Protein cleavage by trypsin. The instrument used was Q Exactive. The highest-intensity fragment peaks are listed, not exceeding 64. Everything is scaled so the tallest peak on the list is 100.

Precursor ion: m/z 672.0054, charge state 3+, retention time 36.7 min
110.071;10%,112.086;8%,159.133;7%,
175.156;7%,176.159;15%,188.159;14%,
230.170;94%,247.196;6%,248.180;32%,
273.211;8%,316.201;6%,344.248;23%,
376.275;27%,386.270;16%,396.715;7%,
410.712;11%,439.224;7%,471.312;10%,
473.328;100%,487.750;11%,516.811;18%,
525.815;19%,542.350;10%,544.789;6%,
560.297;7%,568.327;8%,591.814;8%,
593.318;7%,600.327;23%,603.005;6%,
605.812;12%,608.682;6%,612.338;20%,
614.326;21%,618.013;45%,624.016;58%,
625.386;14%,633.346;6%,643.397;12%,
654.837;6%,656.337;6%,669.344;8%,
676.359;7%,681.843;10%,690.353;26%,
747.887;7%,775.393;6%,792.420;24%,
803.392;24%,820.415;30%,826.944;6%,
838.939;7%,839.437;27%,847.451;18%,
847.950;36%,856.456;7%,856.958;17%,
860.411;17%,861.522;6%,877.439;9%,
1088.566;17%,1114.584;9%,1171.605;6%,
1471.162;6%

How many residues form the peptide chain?
Its length is 13 residues.

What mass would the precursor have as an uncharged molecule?
Result 2012.994 Da; calc: (m/z − 1.00728) × 3.

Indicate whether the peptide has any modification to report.
Yes, as follows: a TMT 6/10/11-plex tag on the N-terminus, oxidation on M10, phosphorylation on S11 and a TMT 6/10/11-plex tag on K13.

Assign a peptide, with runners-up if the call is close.
(+229.16)-RMSSEGPPRM(+15.99)S(+79.97)PK(+229.16)
Conf.: very high
Alternatives: -

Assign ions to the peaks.
473.33  y2
230.17  intact tag
820.42  b5
376.28  y1
792.42  a5
803.39  b5-NH3
614.33  b9++
860.41  b6-NH3
386.27  b1
605.81  b9-NH3++
487.75  b7++
410.71  b5++
542.35  y3-H3PO4
877.44  b6
112.09  immonium R-NH3
439.22  b6++

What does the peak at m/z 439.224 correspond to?
The identity of the m/z 439.224 peak is b6++: the first 6 residues (RMSSEG), charge 2+.

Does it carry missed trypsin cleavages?
Yes; the enzyme missed 2, after R1 and R9.

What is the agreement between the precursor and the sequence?
By calculation the m/z is 672.0054, which means an error of +0.1 ppm.

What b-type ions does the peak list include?
b1, b5, b6, b7 and b9.